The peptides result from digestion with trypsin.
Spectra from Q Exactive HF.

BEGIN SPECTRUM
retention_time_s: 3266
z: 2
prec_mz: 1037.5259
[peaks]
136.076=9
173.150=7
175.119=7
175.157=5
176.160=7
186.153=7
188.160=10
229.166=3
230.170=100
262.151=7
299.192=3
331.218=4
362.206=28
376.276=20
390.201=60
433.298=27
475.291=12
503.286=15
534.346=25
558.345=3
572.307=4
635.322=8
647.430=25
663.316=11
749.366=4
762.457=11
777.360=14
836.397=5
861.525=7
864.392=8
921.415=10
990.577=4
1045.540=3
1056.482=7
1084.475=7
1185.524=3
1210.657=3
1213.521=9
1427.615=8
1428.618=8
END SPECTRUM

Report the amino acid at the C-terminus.
Lysine [K].

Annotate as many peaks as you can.
y1 +K(tmt) (376.276); y2 +G (433.298); y3 +T (534.346); y4 +I (647.430); y5 +D (762.457); y6 +V (861.525); y7 +E (990.577); y9 +GY (1210.657); b1 +(tmt)-C(cam) (390.201); b2 +I (503.286); b3 +C(cam) (663.316); b4 +N (777.360); b5 +S (864.392); b6 +G (921.415); b7 +Y (1084.475); b8 +E (1213.521); b10 +VD (1427.615); a1 (362.206); a2 (475.291); a3 (635.322); a4 (749.366); a5 (836.397); a7 (1056.482); a8 (1185.524); Y immonium (136.076); cleaved tag (230.170); b10 iso1 (1428.618)

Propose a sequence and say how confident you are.
(tmt)-C(cam)IC(cam)NSGYEVDITGK(tmt)
Reliability: secure, 99%

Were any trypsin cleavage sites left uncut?
No.

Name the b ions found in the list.
b1, b2, b3, b4, b5, b6, b7, b8 and b10.